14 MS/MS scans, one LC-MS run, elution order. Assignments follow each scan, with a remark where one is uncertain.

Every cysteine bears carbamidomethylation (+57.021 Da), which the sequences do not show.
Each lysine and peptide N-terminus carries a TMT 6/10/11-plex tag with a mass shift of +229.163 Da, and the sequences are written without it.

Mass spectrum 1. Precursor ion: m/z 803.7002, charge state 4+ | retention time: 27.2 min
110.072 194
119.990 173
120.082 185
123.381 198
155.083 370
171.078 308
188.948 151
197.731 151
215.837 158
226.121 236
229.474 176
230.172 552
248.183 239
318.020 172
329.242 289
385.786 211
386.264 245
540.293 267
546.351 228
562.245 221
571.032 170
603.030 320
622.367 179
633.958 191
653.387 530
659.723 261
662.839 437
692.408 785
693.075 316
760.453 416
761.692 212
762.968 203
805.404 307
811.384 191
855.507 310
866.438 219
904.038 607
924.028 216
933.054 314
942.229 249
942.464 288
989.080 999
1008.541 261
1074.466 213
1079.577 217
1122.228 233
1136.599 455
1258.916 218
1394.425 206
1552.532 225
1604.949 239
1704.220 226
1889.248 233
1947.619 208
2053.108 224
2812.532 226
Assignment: no peptide assigned
Observed mass: 3210.772 Da

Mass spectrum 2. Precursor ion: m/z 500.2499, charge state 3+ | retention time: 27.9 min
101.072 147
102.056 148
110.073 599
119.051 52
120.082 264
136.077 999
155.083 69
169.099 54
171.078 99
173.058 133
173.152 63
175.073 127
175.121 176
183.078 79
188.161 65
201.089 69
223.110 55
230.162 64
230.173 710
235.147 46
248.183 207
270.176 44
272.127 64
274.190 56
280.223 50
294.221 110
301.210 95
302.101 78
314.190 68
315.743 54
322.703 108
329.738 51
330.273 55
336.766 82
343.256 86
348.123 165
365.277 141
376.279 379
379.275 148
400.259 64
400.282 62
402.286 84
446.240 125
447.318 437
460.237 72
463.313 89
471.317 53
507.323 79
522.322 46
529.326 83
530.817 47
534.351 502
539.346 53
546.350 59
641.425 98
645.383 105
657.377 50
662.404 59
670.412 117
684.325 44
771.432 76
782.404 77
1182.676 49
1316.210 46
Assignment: no peptide assigned
Observed mass: 1497.728 Da

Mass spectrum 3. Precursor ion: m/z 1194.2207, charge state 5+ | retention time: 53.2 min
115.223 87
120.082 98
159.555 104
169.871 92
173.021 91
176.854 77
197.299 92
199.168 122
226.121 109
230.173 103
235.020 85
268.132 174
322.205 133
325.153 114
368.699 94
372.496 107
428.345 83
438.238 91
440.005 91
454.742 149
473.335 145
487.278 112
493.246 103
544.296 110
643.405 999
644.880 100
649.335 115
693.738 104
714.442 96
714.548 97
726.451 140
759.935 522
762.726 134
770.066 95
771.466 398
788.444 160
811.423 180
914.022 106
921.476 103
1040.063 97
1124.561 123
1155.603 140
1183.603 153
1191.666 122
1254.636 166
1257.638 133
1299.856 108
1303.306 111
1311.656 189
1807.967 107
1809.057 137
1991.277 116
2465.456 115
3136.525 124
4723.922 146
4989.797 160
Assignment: not identified
Observed mass: 5966.067 Da

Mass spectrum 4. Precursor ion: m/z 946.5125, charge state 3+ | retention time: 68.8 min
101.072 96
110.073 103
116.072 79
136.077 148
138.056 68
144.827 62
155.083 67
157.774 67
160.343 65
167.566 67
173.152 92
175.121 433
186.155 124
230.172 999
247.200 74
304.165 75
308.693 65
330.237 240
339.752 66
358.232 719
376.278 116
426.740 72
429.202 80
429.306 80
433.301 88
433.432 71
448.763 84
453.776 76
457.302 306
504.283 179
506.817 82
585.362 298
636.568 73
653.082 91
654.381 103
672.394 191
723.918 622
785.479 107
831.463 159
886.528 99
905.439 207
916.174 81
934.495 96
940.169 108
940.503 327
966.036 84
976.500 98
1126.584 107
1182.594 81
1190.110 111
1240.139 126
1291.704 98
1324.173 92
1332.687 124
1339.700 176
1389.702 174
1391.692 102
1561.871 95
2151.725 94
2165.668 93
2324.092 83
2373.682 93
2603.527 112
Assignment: no reliable match
Observed mass: 2836.516 Da

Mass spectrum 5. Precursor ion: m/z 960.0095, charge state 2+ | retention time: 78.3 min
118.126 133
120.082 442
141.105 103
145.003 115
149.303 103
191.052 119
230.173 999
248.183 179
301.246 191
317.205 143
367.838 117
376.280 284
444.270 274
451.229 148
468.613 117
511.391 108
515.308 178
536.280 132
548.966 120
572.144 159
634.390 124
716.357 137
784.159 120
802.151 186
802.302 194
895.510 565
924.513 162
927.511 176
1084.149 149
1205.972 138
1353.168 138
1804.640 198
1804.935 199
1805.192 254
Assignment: no reliable match
Observed mass: 1918.004 Da

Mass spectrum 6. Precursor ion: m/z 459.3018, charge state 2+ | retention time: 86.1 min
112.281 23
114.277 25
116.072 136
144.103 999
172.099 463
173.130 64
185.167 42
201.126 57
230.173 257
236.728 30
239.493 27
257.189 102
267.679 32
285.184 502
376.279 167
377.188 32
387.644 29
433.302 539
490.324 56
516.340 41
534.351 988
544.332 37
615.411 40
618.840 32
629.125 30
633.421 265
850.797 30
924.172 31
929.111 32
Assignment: not identified
Observed mass: 916.589 Da

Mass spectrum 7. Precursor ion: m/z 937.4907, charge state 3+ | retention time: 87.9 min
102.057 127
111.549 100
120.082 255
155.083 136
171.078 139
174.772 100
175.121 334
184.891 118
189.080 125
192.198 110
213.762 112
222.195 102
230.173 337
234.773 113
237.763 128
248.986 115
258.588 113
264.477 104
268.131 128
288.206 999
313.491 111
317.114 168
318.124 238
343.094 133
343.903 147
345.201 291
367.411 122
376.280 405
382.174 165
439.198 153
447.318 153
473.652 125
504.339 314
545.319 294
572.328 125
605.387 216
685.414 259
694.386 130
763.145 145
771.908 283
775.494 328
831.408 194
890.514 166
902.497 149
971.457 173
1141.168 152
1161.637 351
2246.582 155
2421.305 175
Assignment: not identified
Observed mass: 2809.450 Da

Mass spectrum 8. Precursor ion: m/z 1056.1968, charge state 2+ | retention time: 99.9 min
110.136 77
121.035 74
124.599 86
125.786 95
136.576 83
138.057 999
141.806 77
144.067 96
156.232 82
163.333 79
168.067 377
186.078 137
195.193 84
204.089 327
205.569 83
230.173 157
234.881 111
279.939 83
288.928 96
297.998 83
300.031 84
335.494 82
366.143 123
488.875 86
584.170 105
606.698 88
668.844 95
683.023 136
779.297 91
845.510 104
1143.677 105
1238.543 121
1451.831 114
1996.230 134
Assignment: none found
Observed mass: 2110.379 Da

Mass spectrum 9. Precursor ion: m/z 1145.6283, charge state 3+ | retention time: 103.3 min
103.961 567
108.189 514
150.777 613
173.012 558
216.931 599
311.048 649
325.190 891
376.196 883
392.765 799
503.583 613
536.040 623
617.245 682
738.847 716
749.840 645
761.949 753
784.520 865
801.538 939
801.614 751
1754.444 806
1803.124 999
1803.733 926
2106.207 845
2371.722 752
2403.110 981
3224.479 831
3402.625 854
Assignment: not identified
Observed mass: 3433.863 Da

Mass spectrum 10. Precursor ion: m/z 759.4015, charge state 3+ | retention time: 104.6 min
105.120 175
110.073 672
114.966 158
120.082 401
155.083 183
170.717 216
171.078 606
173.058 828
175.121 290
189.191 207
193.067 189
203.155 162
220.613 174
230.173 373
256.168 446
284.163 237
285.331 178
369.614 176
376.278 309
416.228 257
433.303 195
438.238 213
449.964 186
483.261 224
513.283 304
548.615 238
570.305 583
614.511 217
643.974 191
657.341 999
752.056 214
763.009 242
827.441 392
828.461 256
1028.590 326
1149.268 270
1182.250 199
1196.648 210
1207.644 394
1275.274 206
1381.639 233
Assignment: unassigned
Observed mass: 2275.183 Da

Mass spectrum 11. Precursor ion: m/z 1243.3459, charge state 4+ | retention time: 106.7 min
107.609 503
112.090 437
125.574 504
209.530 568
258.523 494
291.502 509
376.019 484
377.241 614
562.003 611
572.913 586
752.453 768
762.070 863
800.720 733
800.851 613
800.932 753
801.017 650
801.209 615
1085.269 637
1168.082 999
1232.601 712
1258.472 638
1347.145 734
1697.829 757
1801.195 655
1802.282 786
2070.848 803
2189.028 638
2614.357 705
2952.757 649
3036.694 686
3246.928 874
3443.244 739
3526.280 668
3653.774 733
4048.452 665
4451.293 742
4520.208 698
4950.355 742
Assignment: no peptide assigned
Observed mass: 4969.354 Da

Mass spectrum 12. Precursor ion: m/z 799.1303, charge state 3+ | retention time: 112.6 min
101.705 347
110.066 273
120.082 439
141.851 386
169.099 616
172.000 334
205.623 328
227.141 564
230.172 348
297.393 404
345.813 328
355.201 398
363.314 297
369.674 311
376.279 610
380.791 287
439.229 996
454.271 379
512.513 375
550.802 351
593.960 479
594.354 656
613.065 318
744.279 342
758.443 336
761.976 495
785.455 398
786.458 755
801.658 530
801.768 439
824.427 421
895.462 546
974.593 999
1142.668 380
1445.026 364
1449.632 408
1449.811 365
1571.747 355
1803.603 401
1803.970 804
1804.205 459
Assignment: YAICSALAASALPALVMSK
Confidence: possible, 50%
Competing matches: another sequence or form [possible, 50%]
Observed mass: 2394.369 Da
Peaks accounted for:
| m/z | ion |
|---|---|
| 974.593 | y7+ |
| 594.354 | y3+ |
| 376.279 | y1+ |
| 895.462 | b6+ |
| 824.427 | b5+ |
| 230.172 | tag ion |

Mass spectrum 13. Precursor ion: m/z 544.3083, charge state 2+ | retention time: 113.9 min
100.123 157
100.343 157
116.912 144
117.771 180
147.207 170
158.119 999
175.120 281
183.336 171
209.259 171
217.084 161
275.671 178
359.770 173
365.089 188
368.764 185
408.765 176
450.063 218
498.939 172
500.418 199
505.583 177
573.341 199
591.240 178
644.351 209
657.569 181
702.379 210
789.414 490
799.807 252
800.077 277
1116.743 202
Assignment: no peptide assigned
Observed mass: 1086.602 Da

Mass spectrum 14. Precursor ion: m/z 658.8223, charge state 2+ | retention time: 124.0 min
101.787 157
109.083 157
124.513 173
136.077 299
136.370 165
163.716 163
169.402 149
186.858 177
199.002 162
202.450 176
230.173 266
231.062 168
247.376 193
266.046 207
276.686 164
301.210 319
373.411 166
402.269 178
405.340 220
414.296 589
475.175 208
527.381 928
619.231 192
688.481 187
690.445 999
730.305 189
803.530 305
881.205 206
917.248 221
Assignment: unidentified
Observed mass: 1315.630 Da

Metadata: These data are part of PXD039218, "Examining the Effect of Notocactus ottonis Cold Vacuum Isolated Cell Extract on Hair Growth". Topical application of a cactus (Notocactus ottonis) cell extract, minoxidil (positive control) or vehicle was tested for hair growth in mice. Back skin was sampled at 1, 2 and 3 weeks for TMT-based proteomics. Recorded for this sample: organism: Mus musculus; material: skin; treatment: vehicle (propylene glycol, ethanol, water); time: 1 week; fraction: 4. The digesting enzyme was trypsin. Spectra from Q Exactive, fragmentation method HCD.